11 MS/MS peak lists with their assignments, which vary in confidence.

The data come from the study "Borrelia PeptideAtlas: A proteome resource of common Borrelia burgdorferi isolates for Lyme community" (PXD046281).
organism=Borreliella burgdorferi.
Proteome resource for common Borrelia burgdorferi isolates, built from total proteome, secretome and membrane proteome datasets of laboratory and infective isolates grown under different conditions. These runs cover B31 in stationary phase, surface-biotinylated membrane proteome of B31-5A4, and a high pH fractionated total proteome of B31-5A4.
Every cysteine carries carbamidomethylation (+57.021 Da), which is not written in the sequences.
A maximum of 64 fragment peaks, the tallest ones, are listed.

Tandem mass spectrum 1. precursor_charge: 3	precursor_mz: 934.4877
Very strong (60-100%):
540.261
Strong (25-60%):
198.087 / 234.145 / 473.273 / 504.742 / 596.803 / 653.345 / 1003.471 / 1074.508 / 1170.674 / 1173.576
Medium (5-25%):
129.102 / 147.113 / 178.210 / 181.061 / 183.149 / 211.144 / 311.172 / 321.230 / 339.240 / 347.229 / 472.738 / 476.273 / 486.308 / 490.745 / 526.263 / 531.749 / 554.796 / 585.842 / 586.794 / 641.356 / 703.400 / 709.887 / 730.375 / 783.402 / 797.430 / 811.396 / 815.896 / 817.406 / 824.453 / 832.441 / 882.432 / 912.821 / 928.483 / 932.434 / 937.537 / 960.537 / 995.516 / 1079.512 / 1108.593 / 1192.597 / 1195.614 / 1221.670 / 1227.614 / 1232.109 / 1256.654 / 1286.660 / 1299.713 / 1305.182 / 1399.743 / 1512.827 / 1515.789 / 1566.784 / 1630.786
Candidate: KPLFSSHM(+15.99)LDLSEEPIKENIEISK with an M+1 precursor
Posterior probability: 99%
Monoisotopic mass: 2799.4364 Da
Marked peaks:
y10 1170.674
y2 234.145
y1-H2O 129.102
b10++ 586.794
precursor-CH4SO+++ 912.821
y8 960.537
b10-CH4SO 1108.593
y10++ 585.842
y7 832.441
y13 1515.789
b14-CH4SO 1566.784
y3 347.229
y1 147.113
b3 339.240
y11-H2O++ 641.356
precursor-NH3+++ 928.483
b14 1630.786
b7 797.430
b11-CH4SO 1221.670
b3-H2O 321.230
y4 476.273
y11 1299.713
b14++ 815.896
y6 703.400
b4 486.308
b21++ 1227.614
b8++ 472.738

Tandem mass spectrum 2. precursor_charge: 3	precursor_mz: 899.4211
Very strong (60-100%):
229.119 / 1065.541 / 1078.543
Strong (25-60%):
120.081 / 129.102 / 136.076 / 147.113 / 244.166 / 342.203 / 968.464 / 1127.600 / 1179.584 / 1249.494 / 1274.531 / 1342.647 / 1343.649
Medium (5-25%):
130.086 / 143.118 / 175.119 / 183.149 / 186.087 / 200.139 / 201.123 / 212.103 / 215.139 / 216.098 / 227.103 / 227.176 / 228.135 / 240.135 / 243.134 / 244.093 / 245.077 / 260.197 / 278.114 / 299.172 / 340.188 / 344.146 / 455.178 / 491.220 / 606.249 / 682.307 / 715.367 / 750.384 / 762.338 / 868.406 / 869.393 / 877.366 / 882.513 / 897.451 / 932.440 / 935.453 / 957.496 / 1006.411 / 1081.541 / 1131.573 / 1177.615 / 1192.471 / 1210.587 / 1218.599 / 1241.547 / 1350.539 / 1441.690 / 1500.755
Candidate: no confident match

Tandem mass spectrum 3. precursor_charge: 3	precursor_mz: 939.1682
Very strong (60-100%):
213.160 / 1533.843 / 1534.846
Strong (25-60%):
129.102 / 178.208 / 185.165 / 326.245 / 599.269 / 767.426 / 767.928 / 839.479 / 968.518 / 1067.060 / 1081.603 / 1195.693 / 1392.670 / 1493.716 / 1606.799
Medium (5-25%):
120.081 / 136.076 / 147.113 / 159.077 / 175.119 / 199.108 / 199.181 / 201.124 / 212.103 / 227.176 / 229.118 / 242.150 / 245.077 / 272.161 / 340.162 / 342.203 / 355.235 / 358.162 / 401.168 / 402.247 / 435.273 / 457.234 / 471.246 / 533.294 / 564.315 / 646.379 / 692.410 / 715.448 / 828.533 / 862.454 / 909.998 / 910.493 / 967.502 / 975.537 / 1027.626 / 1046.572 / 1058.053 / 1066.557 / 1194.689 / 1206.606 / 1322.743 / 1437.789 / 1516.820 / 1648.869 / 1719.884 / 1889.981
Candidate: unidentified

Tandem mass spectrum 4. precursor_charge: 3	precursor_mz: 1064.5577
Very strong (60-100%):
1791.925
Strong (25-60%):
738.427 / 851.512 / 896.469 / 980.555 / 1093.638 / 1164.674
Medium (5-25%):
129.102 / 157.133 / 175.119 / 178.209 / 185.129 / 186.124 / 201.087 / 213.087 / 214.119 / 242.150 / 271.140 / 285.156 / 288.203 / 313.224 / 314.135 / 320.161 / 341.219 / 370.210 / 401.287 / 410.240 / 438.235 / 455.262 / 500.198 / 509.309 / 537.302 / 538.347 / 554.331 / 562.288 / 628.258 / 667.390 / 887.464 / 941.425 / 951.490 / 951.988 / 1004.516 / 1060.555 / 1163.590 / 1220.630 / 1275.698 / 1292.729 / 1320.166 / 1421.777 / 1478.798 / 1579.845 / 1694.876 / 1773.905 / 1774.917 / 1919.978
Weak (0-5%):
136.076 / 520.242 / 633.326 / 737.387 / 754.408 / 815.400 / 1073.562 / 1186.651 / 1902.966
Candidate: ALGVNVAELW(+15.99)LSQPDTGEQALEIAEHLIR with an M+3 precursor
Posterior probability: 90%
Also possible: ALGVNVAELW(+15.99)LSQ(+0.98)PDTGEQALEIAEHLIR with an M+2 precursor (10%)
Either deamidation, or the instrument picked a heavier isotope.
Monoisotopic mass: 3187.6513 Da
Marked peaks (best match):
y16 1791.925
y16++ 896.469
y9 1093.638
y8 980.555
y6 738.427
y10 1164.674
y7 851.512
b3 242.150
y4 538.347
y14 1579.845
y13 1478.798
y11 1292.729
y17-NH3++ 951.988
b2 185.129
a2 157.133
b5-NH3 438.235
a4 313.224
y5 667.390
b6 554.331
y1 175.119
y17-H2O++ 951.490
int(VN) 214.119
y16-H2O iso1 1774.917
y12 1421.777
int(NVA) 285.156
int(PDTGEQ) 628.258
b6-NH3 537.302
y2 288.203
int(GVN) 271.140
y19++ 1060.555
int(PDTGE) 500.198
y11-NH3 1275.698
y15 1694.876
b4 341.219
y3 401.287
y16-H2O 1773.905
int(VN-CO) 186.124
int(GVNV) 370.210
y16-H2O++ 887.464
int(PDT) 314.135
y17 1919.978
int(PD) 213.087
b5 455.262
int(AE) 201.087
y17-NH3 1902.966
b8-NH3 737.387
b8 754.408

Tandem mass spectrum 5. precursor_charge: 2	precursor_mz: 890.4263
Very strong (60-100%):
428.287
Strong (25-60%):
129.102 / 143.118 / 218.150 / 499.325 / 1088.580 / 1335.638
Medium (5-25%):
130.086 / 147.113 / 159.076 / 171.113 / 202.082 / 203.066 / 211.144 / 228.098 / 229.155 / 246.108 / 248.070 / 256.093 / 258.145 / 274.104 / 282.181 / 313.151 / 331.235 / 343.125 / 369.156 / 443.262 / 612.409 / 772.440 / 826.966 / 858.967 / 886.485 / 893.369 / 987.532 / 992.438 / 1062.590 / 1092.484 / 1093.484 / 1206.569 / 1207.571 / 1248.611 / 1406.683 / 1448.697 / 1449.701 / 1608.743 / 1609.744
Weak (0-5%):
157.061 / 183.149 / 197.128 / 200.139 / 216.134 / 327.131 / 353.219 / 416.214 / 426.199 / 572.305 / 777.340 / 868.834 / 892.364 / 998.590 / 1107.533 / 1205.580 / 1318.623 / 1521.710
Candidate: AVSN(+0.98)ASCTTNCLAPLAK with an M+1 precursor
Posterior probability: 99%
Monoisotopic mass: 1777.8339 Da
Marked peaks:
y4 428.287
y12 1335.638
y1-H2O 129.102
a2 143.118
y2 218.150
y5 499.325
y10 1088.580
y9 987.532
b2 171.113
y11 1248.611
int(LAP) 282.181
y8 886.485
y1 147.113
y7 772.440
int(SN(+0.98)A) 274.104
y6 612.409
y15 iso1 1609.744
int(PL) 211.144
y15 1608.743
b3 258.145
int(SN(+0.98)A-H2O) 256.093
int(SC) 248.070
y13 1406.683
y1-NH3 130.086
y3 331.235
int(AS) 159.076
int(SN(+0.98)) 203.066
b9 893.369
b5-H2O 426.199
y12-NH3 1318.623
y14 1521.710
int(PL-CO) 183.149
y2-H2O 200.139
int(APLA) 353.219

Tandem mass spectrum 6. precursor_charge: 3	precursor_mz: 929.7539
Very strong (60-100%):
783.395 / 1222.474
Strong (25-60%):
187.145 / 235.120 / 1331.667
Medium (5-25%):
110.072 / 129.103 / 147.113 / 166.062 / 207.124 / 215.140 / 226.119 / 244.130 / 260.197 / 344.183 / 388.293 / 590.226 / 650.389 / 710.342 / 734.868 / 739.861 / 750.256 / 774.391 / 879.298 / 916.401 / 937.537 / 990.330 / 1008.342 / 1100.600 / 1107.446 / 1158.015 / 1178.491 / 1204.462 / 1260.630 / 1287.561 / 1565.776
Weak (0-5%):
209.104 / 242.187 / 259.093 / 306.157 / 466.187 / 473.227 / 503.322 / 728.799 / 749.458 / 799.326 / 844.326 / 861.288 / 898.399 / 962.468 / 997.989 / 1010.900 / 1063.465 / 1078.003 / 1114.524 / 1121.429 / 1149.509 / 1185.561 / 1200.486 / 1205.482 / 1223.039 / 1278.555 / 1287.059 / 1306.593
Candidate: TLEECCAKDDPHACYSTVFDKLK
Posterior probability: 99%
Monoisotopic mass: 2786.2350 Da
Marked peaks:
b10 1222.474
y13++ 783.395
y11 1331.667
a2 187.145
int(PH) 235.120
y1-H2O 129.103
y10 1260.630
y12++ 734.868
b2 215.140
y3 388.293
y13 1565.776
y2 260.197
y9 1100.600
y8 937.537
y21++ iso1 1287.561
b9 1107.446
y19++ 1158.015
y13-H2O++ 774.391
int(KD) 244.130
b10-H2O 1204.462
y1 147.113
y5 650.389
b3 344.183
Imm-H 110.072
int(PH-CO) 207.124
b20++ 1200.486
y21++ 1287.059
int(PHA) 306.157
y21-NH3++ 1278.555
y4 503.322
y17++ 997.989
int(PHAC) 466.187
b10-H2O iso1 1205.482
y2-H2O 242.187
b17-H2O++ 1010.900
y18++ 1078.003
b4 473.227
b12++ 728.799
y6 749.458
y16++ 962.468
y19-NH3++ 1149.509
int(EE) 259.093
int(HA) 209.104
b14++ 844.326

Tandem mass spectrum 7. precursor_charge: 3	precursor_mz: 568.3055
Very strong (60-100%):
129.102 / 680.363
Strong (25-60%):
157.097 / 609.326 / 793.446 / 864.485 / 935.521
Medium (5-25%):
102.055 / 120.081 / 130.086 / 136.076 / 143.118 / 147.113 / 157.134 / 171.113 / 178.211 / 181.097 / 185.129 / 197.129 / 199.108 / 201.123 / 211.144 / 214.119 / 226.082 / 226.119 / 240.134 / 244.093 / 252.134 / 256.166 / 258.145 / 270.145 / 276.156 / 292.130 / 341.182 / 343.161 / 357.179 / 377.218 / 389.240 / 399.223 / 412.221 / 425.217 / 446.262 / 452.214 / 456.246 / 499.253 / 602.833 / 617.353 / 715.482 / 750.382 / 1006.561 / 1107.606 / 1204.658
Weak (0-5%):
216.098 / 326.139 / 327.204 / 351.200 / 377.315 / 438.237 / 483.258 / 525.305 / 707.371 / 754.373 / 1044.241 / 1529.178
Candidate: (+42.01)-IVN(+0.98)EPTAAALAYGIEK
Posterior probability: 75%
Also possible: (+42.01)-IVNEPTAAALAYGIEK with an M+1 precursor (15%)
Either deamidation, or the instrument picked a heavier isotope.
Marked peaks (best match):
y1-H2O 129.102
y6 680.363
y8 864.485
y5 609.326
y7 793.446
y9 935.521
y12 1204.658
y10 1006.561
y4 446.262
Imm-Y 136.076
int(AAA) 214.119
y11 1107.606
y1 147.113
y12++ 602.833
int(PTA) 270.145
int(AAL) 256.166
y2-H2O 258.145
int(PTAAA) 412.221
y2 276.156
int(AYG) 292.130
int(GI) 171.113
int(PTAA) 341.182
y3 389.240
int(PTA-H2O) 252.134
y1-NH3 130.086
Imm-E 102.055
int(AL) 185.129
int(PT) 199.108
int(AL-CO) 157.134
int(PT-H2O) 181.097
int(GI-CO) 143.118
int(AAAL) 327.204
int(PTAAAL) 525.305

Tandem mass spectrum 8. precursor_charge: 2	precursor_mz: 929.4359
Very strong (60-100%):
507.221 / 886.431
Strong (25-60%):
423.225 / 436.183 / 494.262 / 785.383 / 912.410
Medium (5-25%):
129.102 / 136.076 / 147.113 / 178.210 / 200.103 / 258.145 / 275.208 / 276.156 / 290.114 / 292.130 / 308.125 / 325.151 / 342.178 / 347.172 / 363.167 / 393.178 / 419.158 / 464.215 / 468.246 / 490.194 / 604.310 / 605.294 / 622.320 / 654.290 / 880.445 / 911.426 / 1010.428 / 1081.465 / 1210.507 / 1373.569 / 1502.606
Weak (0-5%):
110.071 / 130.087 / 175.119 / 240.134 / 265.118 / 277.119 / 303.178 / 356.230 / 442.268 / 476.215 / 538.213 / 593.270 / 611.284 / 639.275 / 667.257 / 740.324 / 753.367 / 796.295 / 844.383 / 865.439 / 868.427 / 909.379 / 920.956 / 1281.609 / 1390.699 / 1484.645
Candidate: no peptide assigned

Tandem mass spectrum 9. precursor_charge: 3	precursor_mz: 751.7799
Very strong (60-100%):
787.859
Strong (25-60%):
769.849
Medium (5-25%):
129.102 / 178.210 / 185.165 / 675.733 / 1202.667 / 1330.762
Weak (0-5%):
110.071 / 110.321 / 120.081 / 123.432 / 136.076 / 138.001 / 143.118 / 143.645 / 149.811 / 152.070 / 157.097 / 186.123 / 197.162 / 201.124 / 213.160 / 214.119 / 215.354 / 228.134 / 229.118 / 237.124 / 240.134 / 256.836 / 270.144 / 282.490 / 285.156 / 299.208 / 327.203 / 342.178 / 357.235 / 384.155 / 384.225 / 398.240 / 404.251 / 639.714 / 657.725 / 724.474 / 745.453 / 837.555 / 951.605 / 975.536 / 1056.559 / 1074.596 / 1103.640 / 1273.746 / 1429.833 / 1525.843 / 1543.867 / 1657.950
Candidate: unknown

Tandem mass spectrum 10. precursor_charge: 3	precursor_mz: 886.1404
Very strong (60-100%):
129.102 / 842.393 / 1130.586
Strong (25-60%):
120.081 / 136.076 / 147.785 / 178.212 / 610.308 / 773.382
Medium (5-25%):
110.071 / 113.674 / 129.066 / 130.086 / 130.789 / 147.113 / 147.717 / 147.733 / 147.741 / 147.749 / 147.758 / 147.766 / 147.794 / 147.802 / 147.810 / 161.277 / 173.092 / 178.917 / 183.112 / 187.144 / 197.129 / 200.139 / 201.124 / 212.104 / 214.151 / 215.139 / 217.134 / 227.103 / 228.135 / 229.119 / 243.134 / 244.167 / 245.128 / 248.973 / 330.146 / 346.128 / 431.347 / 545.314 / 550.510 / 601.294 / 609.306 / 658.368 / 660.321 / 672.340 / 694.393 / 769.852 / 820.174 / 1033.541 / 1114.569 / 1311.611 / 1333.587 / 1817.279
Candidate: unknown

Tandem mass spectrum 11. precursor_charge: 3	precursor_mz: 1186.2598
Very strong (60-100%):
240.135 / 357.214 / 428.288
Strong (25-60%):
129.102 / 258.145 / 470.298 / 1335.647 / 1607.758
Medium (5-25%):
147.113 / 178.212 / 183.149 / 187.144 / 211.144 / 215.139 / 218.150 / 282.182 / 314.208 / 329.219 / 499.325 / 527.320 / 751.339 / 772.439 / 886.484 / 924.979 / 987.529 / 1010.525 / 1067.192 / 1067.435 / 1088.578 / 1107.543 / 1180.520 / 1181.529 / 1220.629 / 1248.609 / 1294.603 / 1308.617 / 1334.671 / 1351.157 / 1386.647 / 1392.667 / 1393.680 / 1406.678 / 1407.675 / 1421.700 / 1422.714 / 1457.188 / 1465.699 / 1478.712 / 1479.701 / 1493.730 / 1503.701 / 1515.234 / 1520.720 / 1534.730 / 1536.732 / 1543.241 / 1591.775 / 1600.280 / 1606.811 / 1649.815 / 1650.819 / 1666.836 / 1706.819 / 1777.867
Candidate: unassigned